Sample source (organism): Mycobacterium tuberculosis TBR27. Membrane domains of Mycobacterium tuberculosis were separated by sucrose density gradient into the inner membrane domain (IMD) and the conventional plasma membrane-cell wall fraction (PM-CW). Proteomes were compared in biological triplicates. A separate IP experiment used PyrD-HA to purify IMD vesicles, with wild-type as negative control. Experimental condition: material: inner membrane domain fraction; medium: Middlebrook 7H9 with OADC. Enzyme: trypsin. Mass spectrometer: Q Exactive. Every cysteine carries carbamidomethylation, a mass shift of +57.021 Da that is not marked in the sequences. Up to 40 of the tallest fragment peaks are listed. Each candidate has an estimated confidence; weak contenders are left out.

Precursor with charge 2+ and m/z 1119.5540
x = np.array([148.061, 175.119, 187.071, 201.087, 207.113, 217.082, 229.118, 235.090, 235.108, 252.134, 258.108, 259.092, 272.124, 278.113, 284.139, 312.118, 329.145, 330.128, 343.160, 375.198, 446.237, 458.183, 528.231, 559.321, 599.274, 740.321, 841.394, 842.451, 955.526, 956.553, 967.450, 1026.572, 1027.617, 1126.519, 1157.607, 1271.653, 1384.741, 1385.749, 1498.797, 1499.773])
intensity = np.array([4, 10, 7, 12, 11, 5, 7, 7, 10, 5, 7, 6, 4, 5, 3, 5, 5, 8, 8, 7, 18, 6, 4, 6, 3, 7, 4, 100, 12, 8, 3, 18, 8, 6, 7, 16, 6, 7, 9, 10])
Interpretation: SFVENYNLNMAIPWIAAER, very strong
Theoretical neutral mass: 2237.0939 Da
Precursor error: -0.2 ppm
Backbone bonds with an ion: 12 of 18
From protein: Biotin-dependent long chain acyl-coenzyme A carboxylase beta4 subunit (accD4, O53578)
Protein positions: 463-481
Organism: Mycobacterium tuberculosis
Precursor neutral mass: 2237.093 Da
Residues whose order the peaks leave open: S1-F2, V3-Y6, P13-W14, A17-E18
Fragment assignments:
mz,ion
175.119,y1
201.087,int AE
207.113,a2
229.118,int VE
235.108,b2
272.124,int AAE
278.113,int NY
284.139,int PW
343.160,int VEN
375.198,y3
446.237,y4
559.321,y5
740.321,b6
842.451,y7
955.526,y8
967.450,b8
1026.572,y9
1157.607,y10
1271.653,y11
1384.741,y12
1385.749,y12+i
1498.797,y13